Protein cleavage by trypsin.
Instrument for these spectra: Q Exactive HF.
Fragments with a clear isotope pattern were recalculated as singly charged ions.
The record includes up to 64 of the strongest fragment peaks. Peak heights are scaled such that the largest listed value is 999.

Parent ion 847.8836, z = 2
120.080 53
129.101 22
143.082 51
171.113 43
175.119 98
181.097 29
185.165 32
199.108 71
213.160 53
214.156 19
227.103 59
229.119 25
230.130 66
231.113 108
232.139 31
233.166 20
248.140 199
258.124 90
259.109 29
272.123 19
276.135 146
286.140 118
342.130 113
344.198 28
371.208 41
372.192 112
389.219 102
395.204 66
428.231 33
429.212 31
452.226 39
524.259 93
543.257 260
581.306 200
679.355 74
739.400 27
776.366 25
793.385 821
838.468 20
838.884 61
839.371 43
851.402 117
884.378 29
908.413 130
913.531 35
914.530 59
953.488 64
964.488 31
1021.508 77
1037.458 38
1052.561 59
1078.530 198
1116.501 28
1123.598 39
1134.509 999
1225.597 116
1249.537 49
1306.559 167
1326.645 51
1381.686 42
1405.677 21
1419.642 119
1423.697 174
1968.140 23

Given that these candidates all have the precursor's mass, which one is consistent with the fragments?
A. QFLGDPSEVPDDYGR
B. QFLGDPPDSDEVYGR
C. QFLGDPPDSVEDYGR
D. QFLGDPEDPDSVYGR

D

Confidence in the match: 99%
Fragment annotation:
- imm F, 120.080
- internal LG, 171.113
- y1, 175.119
- internal PE-CO, 199.108
- internal PE, 227.103
- y2, 232.139
- a2, 248.140
- b2-H2O, 258.124
- b2-NH3, 259.109
- b2, 276.135
- internal LGD, 286.140
- internal DPE, 342.130
- b3-H2O, 371.208
- b3-NH3, 372.192
- b3, 389.219
- y3, 395.204
- b4-H2O, 428.231
- b4-NH3, 429.212
- b5-H2O, 543.257
- y5, 581.306
- y7-NH3, 776.366
- y7, 793.385
- p-H2O 2+, 838.884
- p-NH3 2+, 839.371
- b8-H2O, 884.378
- y8, 908.413
- y9, 1037.458
- y10-H2O, 1116.501
- y10, 1134.509
- y11, 1249.537
- y12, 1306.559
- y13, 1419.642